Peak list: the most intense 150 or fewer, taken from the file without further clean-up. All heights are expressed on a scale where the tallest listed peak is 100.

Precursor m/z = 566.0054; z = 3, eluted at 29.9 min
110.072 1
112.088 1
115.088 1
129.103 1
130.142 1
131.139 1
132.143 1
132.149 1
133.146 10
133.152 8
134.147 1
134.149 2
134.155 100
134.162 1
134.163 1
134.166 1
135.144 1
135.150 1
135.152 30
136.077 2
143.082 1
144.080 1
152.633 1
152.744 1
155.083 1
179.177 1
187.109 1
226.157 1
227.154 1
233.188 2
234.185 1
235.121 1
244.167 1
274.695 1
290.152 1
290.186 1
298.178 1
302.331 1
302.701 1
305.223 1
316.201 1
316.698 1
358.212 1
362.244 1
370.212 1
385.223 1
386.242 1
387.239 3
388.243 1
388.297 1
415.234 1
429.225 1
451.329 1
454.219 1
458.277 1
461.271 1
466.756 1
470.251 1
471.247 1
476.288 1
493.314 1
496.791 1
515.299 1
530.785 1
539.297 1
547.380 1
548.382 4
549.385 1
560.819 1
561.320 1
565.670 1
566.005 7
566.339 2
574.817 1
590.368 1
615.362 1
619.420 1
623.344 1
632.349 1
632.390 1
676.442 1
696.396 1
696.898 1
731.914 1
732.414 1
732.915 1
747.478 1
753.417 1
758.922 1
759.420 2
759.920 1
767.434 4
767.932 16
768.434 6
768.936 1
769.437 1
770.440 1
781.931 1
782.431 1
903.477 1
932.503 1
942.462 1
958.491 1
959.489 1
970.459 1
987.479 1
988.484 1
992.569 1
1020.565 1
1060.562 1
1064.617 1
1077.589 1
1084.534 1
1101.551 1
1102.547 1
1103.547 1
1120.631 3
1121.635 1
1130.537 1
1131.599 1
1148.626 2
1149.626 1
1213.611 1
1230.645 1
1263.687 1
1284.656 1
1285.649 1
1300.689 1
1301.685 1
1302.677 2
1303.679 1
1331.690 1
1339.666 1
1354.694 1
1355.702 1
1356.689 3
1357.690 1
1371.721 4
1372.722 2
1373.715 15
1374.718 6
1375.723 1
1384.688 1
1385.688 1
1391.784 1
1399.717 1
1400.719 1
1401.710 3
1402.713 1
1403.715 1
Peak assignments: 451.329 = y1, 548.382 = y2, 274.695 = y2++, 619.420 = y3, 676.442 = y4, 747.478 = y5, 1064.617 = y8, 362.244 = b1, 476.288 = b2, 632.390 = b3, 316.698 = b3++, 1020.565 = b7, 1077.589 = b8, 539.297 = b8++, 1148.626 = b9, 574.817 = b9++, 623.344 = b10++, 458.277 = b2-H2O, 615.362 = b3-NH3, 385.223 = b5-NH3++, 932.503 = b6-NH3, 466.756 = b6-NH3++, 1060.562 = b8-NH3, 530.785 = b8-NH3++, 1131.599 = b9-NH3, 992.569 = a7, 1120.631 = a9, 566.005 = precursor+++, 112.088 = imm(R-NH3), 136.077 = imm(Y), 130.142 = reporter, 131.139 = reporter, 132.143 = reporter, 132.149 = reporter, 133.146 = reporter, 133.152 = reporter, 134.147 = reporter, 134.149 = reporter, 134.155 = reporter, 135.144 = reporter, 135.150 = reporter, 135.152 = reporter, 549.385 = y2 iso1, 566.339 = precursor+++ iso1, 1121.635 = a9 iso1, 1149.626 = b9 iso1
Top hit: [TMTpro]-GNRPGYAGAPK[TMTpro]
How sure: near certain
Other possibilities: none
Formula: C63[13C]14H124N18[15N]4O20 | Error: +13.6 ppm | Bonds covered: 8 of 10 | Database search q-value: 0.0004 | Order not fixed by the main ion series: P4-Y6

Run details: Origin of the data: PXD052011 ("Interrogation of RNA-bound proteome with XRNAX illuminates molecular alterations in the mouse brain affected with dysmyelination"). Organism(s): Mus musculus. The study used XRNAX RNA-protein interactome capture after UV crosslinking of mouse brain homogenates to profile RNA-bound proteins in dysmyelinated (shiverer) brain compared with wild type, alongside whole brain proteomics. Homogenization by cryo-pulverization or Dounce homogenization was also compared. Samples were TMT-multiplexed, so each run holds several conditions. The protein sample was treated with trypsin for digestion. Spectra were recorded on Q Exactive HF-X using HCD fragmentation.